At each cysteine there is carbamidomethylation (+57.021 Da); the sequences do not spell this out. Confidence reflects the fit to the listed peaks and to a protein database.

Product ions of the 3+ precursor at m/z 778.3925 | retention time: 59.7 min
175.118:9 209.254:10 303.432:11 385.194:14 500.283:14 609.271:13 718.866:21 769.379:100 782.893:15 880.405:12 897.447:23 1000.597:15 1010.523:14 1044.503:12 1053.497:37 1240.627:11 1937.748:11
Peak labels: y1 +R 175.118, y4 +EVP 500.283, y7 +PGD 769.379, y7++ 385.194, y8 +Q 897.447, y9 +I 1010.523, y11 +TE 1240.627, y19++ 1053.497, b13++ 718.866, b14++ +Q 782.893, y8-NH3 880.405, y19-H2O++ 1044.503
Candidates:
* VKGDSIDYSKTEIQPGDEVPR - fairly confident, 90%
PTMs: none | Error: +0.4 ppm | Matched intensity: 82% | Backbone bonds with an ion: 7 of 20 | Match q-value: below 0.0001 | From protein: tRNA uridine 5-carboxymethylaminomethyl modification enzyme MnmG (mnmG, A0ABM5M390) | Location: 206-226 | Protein's organism: Bacillus atrophaeus | Observed mass: 2332.156 Da | Order not shown by the fragments: V1-K2, G3-K10, T11-E12, P15-D17, E18-P20

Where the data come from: Sample source (organism): Bacillus atrophaeus ATCC 9372. Recorded for this sample: strain: ATCC 9372; material: spores; extract: SDS-PAGE single band, trypsin digest. Digestion: trypsin. Tandem mass spectra were obtained on Q Exactive HF.